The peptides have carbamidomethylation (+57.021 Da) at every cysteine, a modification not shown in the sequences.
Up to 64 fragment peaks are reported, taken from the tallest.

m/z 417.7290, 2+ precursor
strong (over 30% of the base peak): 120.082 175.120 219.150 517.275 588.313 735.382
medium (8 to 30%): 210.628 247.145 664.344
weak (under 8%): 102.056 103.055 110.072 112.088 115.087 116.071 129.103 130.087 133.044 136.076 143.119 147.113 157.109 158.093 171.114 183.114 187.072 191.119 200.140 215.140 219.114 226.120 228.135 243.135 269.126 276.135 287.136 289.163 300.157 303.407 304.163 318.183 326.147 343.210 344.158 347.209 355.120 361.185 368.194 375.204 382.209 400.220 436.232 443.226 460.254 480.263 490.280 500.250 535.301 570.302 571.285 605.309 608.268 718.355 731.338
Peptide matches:
* VAFVENR | 0.35
* VAEVFNR | 0.25
The fragments do not clearly separate these candidates.
Neutral mass: 833.443 Da
Explained peaks (first sequence):
- immonium E, 102.056
- immonium R-NH3, 112.088
- immonium F, 120.082
- a2, 143.119
- y1-H2O, 157.109
- y1-NH3, 158.093
- b2, 171.114
- y1, 175.120
- internal AF-CO, 191.119
- internal AF, 219.114
- internal FV-CO, 219.150
- internal FV, 247.145
- y2, 289.163
- b3, 318.183
- y6(2+), 368.194
- y4-NH3, 500.250
- y4, 517.275
- y5, 664.344
- y6-NH3, 718.355
- y6, 735.382

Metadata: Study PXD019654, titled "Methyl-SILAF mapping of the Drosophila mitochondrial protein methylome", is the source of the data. Organism: Drosophila melanogaster. Proteolytic enzyme: trypsin. The experiment used HCD for fragmentation.